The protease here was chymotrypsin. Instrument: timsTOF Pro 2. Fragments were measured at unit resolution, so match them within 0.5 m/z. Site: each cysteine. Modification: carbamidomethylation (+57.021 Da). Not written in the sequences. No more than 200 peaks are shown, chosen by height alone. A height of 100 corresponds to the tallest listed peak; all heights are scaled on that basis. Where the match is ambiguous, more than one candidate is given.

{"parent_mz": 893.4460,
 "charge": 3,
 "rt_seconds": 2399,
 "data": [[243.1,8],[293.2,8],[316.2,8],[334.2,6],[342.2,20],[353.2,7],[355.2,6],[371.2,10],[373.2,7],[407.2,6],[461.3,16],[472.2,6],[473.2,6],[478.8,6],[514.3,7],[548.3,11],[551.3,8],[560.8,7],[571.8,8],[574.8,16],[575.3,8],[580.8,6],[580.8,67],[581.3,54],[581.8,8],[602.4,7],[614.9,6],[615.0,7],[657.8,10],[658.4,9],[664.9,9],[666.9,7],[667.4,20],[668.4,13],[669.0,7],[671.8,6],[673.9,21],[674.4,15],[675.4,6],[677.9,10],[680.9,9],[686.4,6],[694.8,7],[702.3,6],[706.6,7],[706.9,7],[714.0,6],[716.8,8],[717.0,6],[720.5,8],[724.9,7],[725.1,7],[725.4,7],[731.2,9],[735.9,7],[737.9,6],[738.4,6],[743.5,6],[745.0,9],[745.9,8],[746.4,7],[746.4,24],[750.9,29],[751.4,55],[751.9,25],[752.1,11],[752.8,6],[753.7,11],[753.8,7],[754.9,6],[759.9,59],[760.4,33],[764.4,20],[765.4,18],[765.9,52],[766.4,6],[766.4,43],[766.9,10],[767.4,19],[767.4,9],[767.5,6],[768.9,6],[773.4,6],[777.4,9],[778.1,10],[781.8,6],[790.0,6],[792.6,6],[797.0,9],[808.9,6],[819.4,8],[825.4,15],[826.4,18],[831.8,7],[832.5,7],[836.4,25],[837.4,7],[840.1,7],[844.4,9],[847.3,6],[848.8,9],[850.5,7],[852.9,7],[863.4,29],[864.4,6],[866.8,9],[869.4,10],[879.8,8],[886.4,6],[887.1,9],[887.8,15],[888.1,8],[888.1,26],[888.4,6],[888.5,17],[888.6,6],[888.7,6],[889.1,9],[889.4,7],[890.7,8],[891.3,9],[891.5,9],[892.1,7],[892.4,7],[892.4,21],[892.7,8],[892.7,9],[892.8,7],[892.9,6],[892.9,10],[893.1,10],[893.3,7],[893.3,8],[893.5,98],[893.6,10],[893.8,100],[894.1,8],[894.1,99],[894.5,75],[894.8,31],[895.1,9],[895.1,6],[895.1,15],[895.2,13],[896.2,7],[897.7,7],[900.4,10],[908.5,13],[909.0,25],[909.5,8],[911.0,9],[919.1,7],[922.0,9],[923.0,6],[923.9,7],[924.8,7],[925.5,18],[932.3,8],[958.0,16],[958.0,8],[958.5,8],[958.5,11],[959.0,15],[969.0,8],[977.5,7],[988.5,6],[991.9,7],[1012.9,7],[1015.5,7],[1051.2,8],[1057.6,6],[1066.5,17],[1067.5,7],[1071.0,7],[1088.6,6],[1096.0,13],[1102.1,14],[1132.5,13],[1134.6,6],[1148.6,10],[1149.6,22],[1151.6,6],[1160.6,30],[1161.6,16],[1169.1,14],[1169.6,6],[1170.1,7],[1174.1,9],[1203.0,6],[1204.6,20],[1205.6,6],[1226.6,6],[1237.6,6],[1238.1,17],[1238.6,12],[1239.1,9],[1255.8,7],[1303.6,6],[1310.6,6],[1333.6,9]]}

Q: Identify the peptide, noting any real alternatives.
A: GNVAFPHLPGSAPSWPSLVDTSKQW
ID confidence: high, 99%

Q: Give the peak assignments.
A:
  580.8 y10²⁺
  759.9 b15²⁺
  765.9 y13²⁺
  1160.6 y10
  863.4 y7
  750.9 b15-H2O²⁺
  836.4 b8
  673.9 y11²⁺
  1204.6 y22²⁺
  764.4 y6
  342.2 b4
  1161.6 y10 iso1
  461.3 y3
  548.3 y4
  1148.6 b12
  958.5 y8-H2O or b19²⁺
  837.4 b8 iso1
  864.4 y7 iso1

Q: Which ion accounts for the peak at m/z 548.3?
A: The ion y4 gives the peak at m/z 548.3; it corresponds to the last 4 residues (SKQW), charge 1+.

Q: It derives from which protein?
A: Pre-mRNA 3'-end-processing factor FIP1 (FIP1L1, Q6UN15), residues 427 to 451.